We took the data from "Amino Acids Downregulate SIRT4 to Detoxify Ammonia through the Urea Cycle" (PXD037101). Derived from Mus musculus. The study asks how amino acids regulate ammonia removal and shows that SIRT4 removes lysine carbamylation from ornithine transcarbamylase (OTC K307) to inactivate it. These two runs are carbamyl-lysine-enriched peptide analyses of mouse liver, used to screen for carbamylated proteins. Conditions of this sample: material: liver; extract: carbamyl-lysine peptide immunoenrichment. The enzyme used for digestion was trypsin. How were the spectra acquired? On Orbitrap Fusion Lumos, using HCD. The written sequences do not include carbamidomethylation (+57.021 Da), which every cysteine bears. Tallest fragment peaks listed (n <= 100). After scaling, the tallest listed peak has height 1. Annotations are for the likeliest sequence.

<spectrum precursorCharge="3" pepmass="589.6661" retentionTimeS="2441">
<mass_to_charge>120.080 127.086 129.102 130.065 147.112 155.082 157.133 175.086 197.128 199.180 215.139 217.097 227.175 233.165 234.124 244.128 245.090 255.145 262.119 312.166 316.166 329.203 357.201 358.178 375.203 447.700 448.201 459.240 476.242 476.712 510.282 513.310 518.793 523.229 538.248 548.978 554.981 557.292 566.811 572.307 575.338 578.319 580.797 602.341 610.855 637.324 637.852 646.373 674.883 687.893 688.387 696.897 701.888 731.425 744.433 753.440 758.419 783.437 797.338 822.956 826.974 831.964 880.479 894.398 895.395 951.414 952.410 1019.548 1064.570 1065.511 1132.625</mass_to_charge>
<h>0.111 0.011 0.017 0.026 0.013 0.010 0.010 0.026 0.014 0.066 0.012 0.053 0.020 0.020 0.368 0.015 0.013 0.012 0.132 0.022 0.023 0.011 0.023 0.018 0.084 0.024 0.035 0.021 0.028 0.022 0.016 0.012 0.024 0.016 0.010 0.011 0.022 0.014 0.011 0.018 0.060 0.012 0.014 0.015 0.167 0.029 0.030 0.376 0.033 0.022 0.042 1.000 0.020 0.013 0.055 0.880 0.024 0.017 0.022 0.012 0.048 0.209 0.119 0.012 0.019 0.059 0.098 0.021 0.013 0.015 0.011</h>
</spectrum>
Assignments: 646.373 y6 | 880.479 y8 +PH | 518.793 y9^2 +R | 575.338 y10^2 +I | 610.855 y11^2 +A | 696.897 y13^2 +TA | 753.440 y14^2 +L | 826.974 y15^2 +F | 262.119 b2 +NF | 375.203 b3 +L | 255.145 y2-NH3 | 312.166 y3-NH3 | 459.240 y4-NH3 | 1019.548 y9-NH3 | 510.282 y9-NH3^2 | 602.341 y11-NH3^2 | 687.893 y13-H2O^2 | 688.387 y13-NH3^2 | 744.433 y14-H2O^2 | 245.090 b2-NH3 | 358.178 b3-NH3 | 637.852 b12-NH3^2 | 234.124 a2 | 127.086 internal GP-CO | 155.082 internal GP | 197.128 internal LT-H2O | 215.139 internal LT | 244.128 internal TAA | 120.080 immonium F
What it could be:
1. NFLTAAIRPHGIFGPR, very high
Formula: C82H127N25O19; Monoisotopic mass: 1765.9740 Da; Matched intensity: 76%; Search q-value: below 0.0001; Protein: Sterol-4-alpha-carboxylate 3-dehydrogenase, decarboxylating (Nsdhl, Q9R1J0); Protein positions: 181-196; Species: Mus musculus; Measured neutral mass: 1765.976 Da